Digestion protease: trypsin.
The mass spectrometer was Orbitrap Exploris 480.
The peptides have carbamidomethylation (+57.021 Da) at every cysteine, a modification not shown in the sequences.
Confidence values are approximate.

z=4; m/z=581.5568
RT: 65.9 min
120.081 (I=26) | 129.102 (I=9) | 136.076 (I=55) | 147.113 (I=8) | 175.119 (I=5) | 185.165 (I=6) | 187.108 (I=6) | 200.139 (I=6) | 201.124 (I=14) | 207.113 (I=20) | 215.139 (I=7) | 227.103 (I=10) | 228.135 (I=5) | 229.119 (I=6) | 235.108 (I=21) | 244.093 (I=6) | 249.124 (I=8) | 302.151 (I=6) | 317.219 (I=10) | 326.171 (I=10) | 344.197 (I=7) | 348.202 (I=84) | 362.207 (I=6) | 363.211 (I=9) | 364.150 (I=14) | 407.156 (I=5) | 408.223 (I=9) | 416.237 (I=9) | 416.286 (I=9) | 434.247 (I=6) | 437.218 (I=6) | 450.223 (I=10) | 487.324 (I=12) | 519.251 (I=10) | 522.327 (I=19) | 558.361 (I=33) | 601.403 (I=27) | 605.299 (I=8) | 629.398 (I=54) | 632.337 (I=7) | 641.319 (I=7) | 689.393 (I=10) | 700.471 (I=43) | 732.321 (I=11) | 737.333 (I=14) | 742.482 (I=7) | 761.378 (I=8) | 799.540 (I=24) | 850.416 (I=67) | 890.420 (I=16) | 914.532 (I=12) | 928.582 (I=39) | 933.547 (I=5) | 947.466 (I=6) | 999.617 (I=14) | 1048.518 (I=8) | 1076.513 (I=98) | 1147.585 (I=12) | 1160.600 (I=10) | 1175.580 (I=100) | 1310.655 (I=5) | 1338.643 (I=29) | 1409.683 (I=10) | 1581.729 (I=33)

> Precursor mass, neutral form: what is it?
First m/z − 1.00728, then × 4: 2322.198 Da.

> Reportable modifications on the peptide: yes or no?
No modifications to list.

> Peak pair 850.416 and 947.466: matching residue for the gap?
The residue mass of proline (P) is 97.053, which matches the gap of 97.050.

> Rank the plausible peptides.
#1 ANHREEIPEVYAGDIAAAVGLK | very high

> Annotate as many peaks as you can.
147.113 (y(1)); 317.219 (y(3)); 416.286 (y(4)); 487.324 (y(5)); 558.361 (y(6)); 629.398 (y(7)); 742.482 (y(8)); 914.532 (y(10)); 737.333 (b(6)); 850.416 (b(7)); 947.466 (b(8)); 1076.513 (b(9)); 1175.580 (b(10)); 1338.643 (b(11)); 1409.683 (b(12)); 1581.729 (b(14)); 129.102 (y(1)-H2O); 1048.518 (a(9)); 1147.585 (a(10)); 1310.655 (a(11)); 201.124 (int EV-CO); 207.113 (int YA-CO); 227.103 (int PE); 228.135 (int AVG); 229.119 (int EV); 235.108 (int YA); 244.093 (int AGD); 326.171 (int PEV); 407.156 (int YAGD); 136.076 (Imm-Y)